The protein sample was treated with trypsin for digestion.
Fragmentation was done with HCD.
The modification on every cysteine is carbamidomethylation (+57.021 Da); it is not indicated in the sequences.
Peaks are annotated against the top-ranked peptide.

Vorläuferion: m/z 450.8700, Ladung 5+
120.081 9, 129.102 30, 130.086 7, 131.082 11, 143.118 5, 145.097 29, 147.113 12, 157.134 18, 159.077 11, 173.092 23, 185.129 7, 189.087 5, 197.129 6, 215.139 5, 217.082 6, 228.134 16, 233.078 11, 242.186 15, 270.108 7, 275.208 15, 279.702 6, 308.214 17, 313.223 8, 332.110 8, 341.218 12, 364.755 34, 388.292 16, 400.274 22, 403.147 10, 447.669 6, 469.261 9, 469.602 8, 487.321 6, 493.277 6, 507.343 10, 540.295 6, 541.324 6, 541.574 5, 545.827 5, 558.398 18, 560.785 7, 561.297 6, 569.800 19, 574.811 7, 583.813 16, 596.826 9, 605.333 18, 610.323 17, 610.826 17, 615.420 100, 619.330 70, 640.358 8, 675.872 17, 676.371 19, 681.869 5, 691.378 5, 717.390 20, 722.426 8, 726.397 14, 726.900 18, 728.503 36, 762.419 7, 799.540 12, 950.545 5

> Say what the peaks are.
147.113 (y1 +K); 275.208 (y2 +K); 388.292 (y3 +L); 558.398 (y5 +GI); 279.702 (y5++); 615.420 (y6 +G); 308.214 (y6++); 728.503 (y7 +L); 364.755 (y7++); 799.540 (y8 +A); 400.274 (y8++); 507.343 (y10++ +LT); 159.077 (b2 +AS); 403.147 (b4 +ED); 569.800 (b11++); 619.330 (b12++ +V); 675.872 (b13++ +L); 726.397 (b14++ +T); 129.102 (y1-H2O); 130.086 (y1-NH3); 270.108 (b3-H2O); 610.323 (b12-H2O++); 717.390 (b14-H2O++); 131.082 (a2); 145.097 (internal AT-CO); 157.134 (internal AL-CO); 173.092 (internal AT); 185.129 (internal AL); 189.087 (internal SE-CO); 197.129 (internal LT-H2O); 215.139 (internal LT); 217.082 (internal SE); 228.134 (internal LGG); 242.186 (internal LK); 332.110 (internal SED); 341.218 (internal LGGI); 610.826 (b12-H2O++ 13C); 676.371 (b13++ 13C); 726.900 (b14++ 13C)

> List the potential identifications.
ASEDLKKHGATVLTALGGILKK
Probability: 0.99

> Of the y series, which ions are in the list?
y1, y2, y3, y5, y6, y7, y8 and y10.

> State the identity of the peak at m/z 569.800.
Peak at m/z 569.800, assigned b11++: the first 11 residues (ASEDLKKHGAT), charge 2+.

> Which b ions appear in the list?
b2, b4, b11, b12, b13 and b14.